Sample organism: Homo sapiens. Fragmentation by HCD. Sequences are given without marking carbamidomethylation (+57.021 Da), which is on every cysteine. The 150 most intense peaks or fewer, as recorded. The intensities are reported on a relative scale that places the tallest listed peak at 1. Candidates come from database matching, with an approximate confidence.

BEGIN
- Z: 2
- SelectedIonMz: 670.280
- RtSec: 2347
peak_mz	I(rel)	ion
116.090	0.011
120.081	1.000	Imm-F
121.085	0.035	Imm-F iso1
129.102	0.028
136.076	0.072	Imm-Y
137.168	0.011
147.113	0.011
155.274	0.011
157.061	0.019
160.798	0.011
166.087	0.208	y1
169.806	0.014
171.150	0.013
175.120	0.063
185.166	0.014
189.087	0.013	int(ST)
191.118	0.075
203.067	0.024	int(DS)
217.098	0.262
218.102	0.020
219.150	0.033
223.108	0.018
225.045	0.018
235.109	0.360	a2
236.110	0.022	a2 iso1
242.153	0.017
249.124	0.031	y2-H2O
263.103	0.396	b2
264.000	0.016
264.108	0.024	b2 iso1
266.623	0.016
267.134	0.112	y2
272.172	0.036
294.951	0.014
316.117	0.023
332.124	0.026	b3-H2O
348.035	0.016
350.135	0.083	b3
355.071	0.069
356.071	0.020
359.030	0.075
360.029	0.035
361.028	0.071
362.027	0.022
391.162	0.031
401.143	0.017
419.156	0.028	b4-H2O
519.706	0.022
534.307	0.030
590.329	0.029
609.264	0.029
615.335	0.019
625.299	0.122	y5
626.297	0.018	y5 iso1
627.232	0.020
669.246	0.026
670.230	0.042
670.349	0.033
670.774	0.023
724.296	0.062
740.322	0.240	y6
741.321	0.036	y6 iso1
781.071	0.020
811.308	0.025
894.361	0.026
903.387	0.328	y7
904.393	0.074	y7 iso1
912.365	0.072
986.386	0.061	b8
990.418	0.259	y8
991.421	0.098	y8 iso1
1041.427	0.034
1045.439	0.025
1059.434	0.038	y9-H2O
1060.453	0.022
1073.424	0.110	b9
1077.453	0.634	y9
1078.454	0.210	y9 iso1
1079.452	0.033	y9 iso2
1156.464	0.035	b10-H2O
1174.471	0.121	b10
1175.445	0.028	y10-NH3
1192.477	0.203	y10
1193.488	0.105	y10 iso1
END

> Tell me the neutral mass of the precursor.
First m/z − 1.00728, then × 2: 1338.545 Da.

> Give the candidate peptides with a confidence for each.
* FDSSYDRDSTF | 99%

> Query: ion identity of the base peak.
It is Imm-F at m/z 120.081: the immonium ion of phenylalanine.

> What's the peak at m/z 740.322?
m/z 740.322 corresponds to y6, i.e. the last 6 residues (DRDSTF), charge 1+.